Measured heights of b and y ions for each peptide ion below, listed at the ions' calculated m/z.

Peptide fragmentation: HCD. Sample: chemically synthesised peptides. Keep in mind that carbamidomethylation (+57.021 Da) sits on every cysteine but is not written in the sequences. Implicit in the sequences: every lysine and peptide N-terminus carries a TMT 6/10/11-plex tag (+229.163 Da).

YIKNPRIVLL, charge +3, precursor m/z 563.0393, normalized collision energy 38
132.102:0.14 "y1",
245.186:0.29 "y2",
393.234:0.29 "b1",
432.291:0.29 "b3(2+)",
489.313:1.00 "b4(2+)",
506.318:0.57 "b2",
647.942:0.29 "y9(2+)",
721.966:0.14 "b8(2+)"

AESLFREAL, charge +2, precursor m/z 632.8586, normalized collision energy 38
132.102:0.18 "y1",
203.139:0.16 "y2",
301.207:0.22 "b1",
332.182:0.02 "y3",
430.250:0.30 "b2",
467.271:0.51 "b6(2+)",
488.283:0.08 "y4",
517.282:0.37 "b3",
531.793:0.27 "b7(2+)",
567.311:0.20 "b8(2+)",
630.366:1.00 "b4",
635.351:0.10 "y5",
748.435:0.07 "y6",
777.434:0.32 "b5",
835.467:0.27 "y7",
964.510:0.14 "y8"

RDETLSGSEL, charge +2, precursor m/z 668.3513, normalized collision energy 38
132.102:0.20 "y1",
261.145:0.06 "y2",
348.177:0.03 "y3",
386.271:0.09 "b1",
422.740:0.19 "b5(2+)",
466.256:0.29 "b6(2+)",
492.230:0.03 "y5",
494.767:0.40 "b7(2+)",
501.298:0.20 "b2",
538.283:0.63 "b8(2+)",
602.804:1.00 "b9(2+)",
605.314:0.01 "y6",
630.341:0.09 "b3",
731.389:0.08 "b4",
835.404:0.01 "y8",
844.473:0.12 "b5",
931.505:0.08 "b6",
988.526:0.16 "b7",
1075.558:0.11 "b8",
1204.601:0.09 "b9"

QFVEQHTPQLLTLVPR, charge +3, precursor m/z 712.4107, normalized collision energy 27
272.172:0.06 "y2",
358.229:0.01 "b1",
371.240:0.03 "y3",
484.324:0.02 "y4",
499.766:0.35 "b6(2+)",
505.297:0.01 "b2",
518.829:0.24 "y9(2+)",
550.290:1.00 "b7(2+)",
569.353:0.06 "y10(2+)",
585.372:0.07 "y5",
604.366:0.03 "b3",
637.883:0.04 "y11(2+)",
662.846:0.05 "b9(2+)",
698.456:0.08 "y6",
701.912:0.04 "y12(2+)",
719.388:0.07 "b10(2+)",
733.408:0.12 "b4",
775.930:0.04 "b11(2+)",
811.540:0.06 "y7",
826.454:0.01 "b12(2+)",
861.467:0.16 "b5",
882.996:0.02 "b13(2+)",
932.530:0.03 "b14(2+)",
939.599:0.02 "y8",
998.526:0.05 "b6",
1036.651:0.66 "y9",
1099.573:0.08 "b7",
1137.699:0.08 "y10"

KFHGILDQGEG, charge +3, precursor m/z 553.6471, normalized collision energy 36
205.082:0.02 "y2",
262.103:0.02 "y3",
367.752:0.03 "b2(2+)",
436.281:0.17 "b3(2+)",
464.792:0.67 "b4(2+)",
521.334:0.67 "b5(2+)",
577.876:0.29 "b6(2+)",
587.428:0.03 "b1",
635.390:1.00 "b7(2+)",
699.419:0.20 "b8(2+)",
727.930:0.25 "b9(2+)",
734.497:0.01 "b2",
871.555:0.01 "b3"

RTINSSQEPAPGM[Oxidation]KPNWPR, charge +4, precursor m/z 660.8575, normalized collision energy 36
175.119:0.06 "y1",
244.163:0.03 "b2(2+)",
272.172:0.10 "y2",
357.727:0.06 "b4(2+)",
401.243:0.06 "b5(2+)",
443.243:0.06 "y9(3+)",
444.759:0.13 "b6(2+)",
458.251:0.03 "y3",
508.788:0.42 "b7(2+)",
513.806:0.06 "y6(2+)",
573.309:1.00 "b8(2+)",
621.836:0.26 "b9(2+)",
657.354:0.48 "b10(2+)",
664.361:0.26 "y9(2+)",
669.347:0.26 "y5",
699.879:0.06 "y10(2+)",
734.391:0.03 "b12(2+)",
748.406:0.29 "y11(2+)",
812.927:0.03 "y12(2+)",
888.510:0.10 "b6",
1016.569:0.06 "b7",
1145.611:0.19 "b8",
1313.701:0.06 "b10"